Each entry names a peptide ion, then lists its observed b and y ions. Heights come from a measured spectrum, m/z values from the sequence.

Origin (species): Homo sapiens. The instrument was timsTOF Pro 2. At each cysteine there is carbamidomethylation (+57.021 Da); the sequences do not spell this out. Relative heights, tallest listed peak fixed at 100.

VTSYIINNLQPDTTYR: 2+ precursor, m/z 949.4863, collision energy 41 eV
* 439.230, 12 = y(3)
* 451.219, 54 = b(4)
* 540.278, 56 = y(4)
* 564.303, 51 = b(5)
* 655.305, 32 = y(5)
* 677.387, 69 = b(6)
* 752.357, 100 = y(6)
* 880.416, 51 = y(7)
* 905.473, 13 = b(8)
* 993.500, 73 = y(8)
* 1018.557, 12 = b(9)
* 1107.543, 52 = y(9)
* 1146.615, 14 = b(10)
* 1221.586, 99 = y(10)
* 1334.670, 50 = y(11)
* 1447.754, 13 = y(12)

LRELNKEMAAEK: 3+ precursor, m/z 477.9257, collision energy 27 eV
* 399.235, 75 = b(3)
* 512.319, 34 = b(4)
* 543.292, 21 = b(9)²⁺
* 549.270, 26 = y(5)
* 626.362, 33 = b(5)
* 678.313, 19 = y(6)
* 754.457, 100 = b(6)

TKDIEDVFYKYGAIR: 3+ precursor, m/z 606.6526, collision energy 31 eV
* 345.177, 27 = b(3)
* 351.669, 36 = b(6)²⁺
* 354.214, 21 = y(6)²⁺
* 416.262, 26 = y(4)
* 435.745, 12 = y(7)²⁺
* 509.279, 28 = y(8)²⁺
* 558.814, 27 = y(9)²⁺
* 579.325, 100 = y(5)
* 587.304, 14 = b(5)
* 616.327, 30 = y(10)²⁺
* 680.848, 26 = y(11)²⁺
* 702.330, 14 = b(6)
* 707.420, 30 = y(6)
* 730.359, 18 = b(12)²⁺
* 737.390, 14 = y(12)²⁺
* 794.904, 11 = y(13)²⁺
* 801.399, 11 = b(7)
* 870.483, 12 = y(7)
* 1017.552, 22 = y(8)
* 1111.531, 11 = b(9)
* 1116.620, 5 = y(9)
* 1231.647, 16 = y(10)
* 1360.690, 7 = y(11)
* 1473.774, 6 = y(12)

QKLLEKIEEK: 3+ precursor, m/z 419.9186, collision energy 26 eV
* 276.155, 25 = y(2)
* 370.245, 40 = b(3)
* 405.198, 58 = y(3)
* 427.279, 13 = b(7)²⁺
* 518.282, 100 = y(4)
* 556.322, 27 = b(9)²⁺
* 646.377, 46 = y(5)
* 775.420, 54 = y(6)

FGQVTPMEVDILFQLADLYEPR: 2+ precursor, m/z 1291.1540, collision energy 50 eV
* 272.172, 46 = y(2)
* 401.214, 68 = y(3)
* 432.224, 63 = b(4)
* 533.272, 79 = b(5)
* 564.278, 14 = y(4)
* 792.389, 100 = y(6)
* 863.426, 80 = y(7)
* 890.408, 83 = b(8)
* 989.476, 29 = b(9)
* 1104.568, 57 = y(9)
* 1217.587, 14 = b(11)
* 1364.721, 34 = y(11)
* 1691.900, 16 = y(14)

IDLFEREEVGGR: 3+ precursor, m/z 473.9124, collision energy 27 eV
* 229.118, 18 = b(2)
* 289.162, 6 = y(3)
* 342.202, 6 = b(3)
* 388.230, 25 = y(4)
* 401.712, 45 = y(7)²⁺
* 466.233, 29 = y(8)²⁺
* 517.273, 15 = y(5)
* 539.767, 81 = y(9)²⁺
* 596.309, 81 = y(10)²⁺
* 623.309, 51 = b(11)²⁺
* 646.315, 29 = y(6)
* 653.823, 100 = y(11)²⁺
* 903.457, 6 = b(7)

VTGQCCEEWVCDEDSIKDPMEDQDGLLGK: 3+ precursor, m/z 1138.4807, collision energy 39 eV
* 487.324, 13 = y(5)
* 723.351, 33 = y(13)²⁺
* 730.409, 13 = y(7)
* 823.409, 80 = y(15)²⁺
* 1106.435, 100 = b(18)²⁺
* 1132.506, 28 = y(20)²⁺
* 1150.429, 47 = b(9)
* 1202.572, 14 = y(11)
* 1225.546, 13 = y(21)²⁺
* 1317.599, 13 = y(12)
* 1342.516, 90 = b(22)²⁺
* 1354.589, 43 = y(23)²⁺
* 1434.604, 14 = y(24)²⁺
* 1514.619, 25 = y(25)²⁺
* 1607.159, 91 = y(27)²⁺

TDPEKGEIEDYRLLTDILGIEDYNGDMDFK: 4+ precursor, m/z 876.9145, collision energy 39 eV
* 294.181, 71 = y(2)
* 409.208, 38 = y(3)
* 655.276, 55 = y(5)
* 712.297, 15 = y(6)
* 826.340, 62 = y(7)
* 830.415, 82 = b(14)²⁺
* 870.420, 76 = b(8)
* 938.452, 59 = b(16)²⁺
* 989.403, 71 = y(8)
* 994.994, 100 = b(17)²⁺
* 1051.536, 15 = b(18)²⁺
* 1080.047, 21 = b(19)²⁺
* 1104.430, 33 = y(9)
* 1136.589, 42 = b(20)²⁺
* 1233.473, 30 = y(10)
* 1258.624, 64 = b(22)²⁺

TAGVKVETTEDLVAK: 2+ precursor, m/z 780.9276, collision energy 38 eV
* 218.150, 52 = y(2)
* 230.114, 80 = b(3)
* 317.218, 38 = y(3)
* 329.182, 38 = b(4)
* 430.302, 87 = y(4)
* 545.329, 18 = y(5)
* 556.345, 100 = b(6)
* 674.372, 80 = y(6)
* 685.388, 51 = b(7)
* 775.420, 37 = y(7)
* 786.436, 30 = b(8)
* 876.467, 20 = y(8)
* 1005.510, 56 = y(9)
* 1016.526, 30 = b(10)
* 1104.578, 30 = y(10)
* 1131.553, 14 = b(11)
* 1232.673, 18 = y(11)
* 1244.637, 46 = b(12)
* 1343.705, 51 = b(13)
* 1388.763, 82 = y(13)

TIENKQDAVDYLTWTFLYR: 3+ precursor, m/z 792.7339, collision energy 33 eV
* 338.182, 68 = y(2)
* 450.725, 26 = b(8)²⁺
* 557.772, 31 = b(10)²⁺
* 586.320, 12 = b(5)
* 598.335, 90 = y(4)
* 639.304, 100 = b(11)²⁺
* 695.846, 28 = b(12)²⁺
* 699.382, 61 = y(5)
* 746.370, 12 = b(13)²⁺
* 829.405, 26 = b(7)
* 885.462, 43 = y(6)
* 900.442, 24 = b(8)
* 986.509, 62 = y(7)
* 999.511, 11 = b(9)
* 1081.531, 39 = y(17)²⁺
* 1099.594, 27 = y(8)
* 1114.537, 57 = b(10)
* 1262.657, 41 = y(9)
* 1277.601, 26 = b(11)
* 1377.684, 31 = y(10)
* 1390.685, 12 = b(12)

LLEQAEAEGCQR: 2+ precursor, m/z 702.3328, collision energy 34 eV
* 463.208, 42 = y(3)
* 520.230, 100 = y(4)
* 649.272, 15 = y(5)
* 720.309, 17 = y(6)
* 755.393, 50 = b(7)
* 849.352, 39 = y(7)
* 920.389, 32 = y(8)
* 1048.448, 32 = y(9)
* 1177.490, 32 = y(10)

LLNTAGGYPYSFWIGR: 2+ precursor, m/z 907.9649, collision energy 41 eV
* 227.175, 23 = b(2)
* 341.218, 100 = b(3)
* 345.224, 49 = y(3)
* 442.266, 36 = b(4)
* 513.303, 23 = b(5)
* 531.304, 65 = y(4)
* 570.325, 32 = b(6)
* 627.346, 26 = b(7)
* 678.372, 36 = y(5)
* 765.404, 32 = y(6)
* 790.409, 7 = b(8)
* 928.468, 30 = y(7)
* 1025.520, 40 = y(8)
* 1188.584, 27 = y(9)
* 1245.605, 37 = y(10)
* 1302.627, 27 = y(11)
* 1373.664, 26 = y(12)
* 1474.711, 15 = y(13)
* 1588.754, 18 = y(14)

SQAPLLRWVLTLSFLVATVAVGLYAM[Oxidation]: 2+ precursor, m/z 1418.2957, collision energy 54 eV
* 570.259, 15 = y(5)
* 669.328, 100 = y(6)
* 740.365, 34 = y(7)
* 1011.518, 69 = y(10)
* 1110.586, 63 = y(11)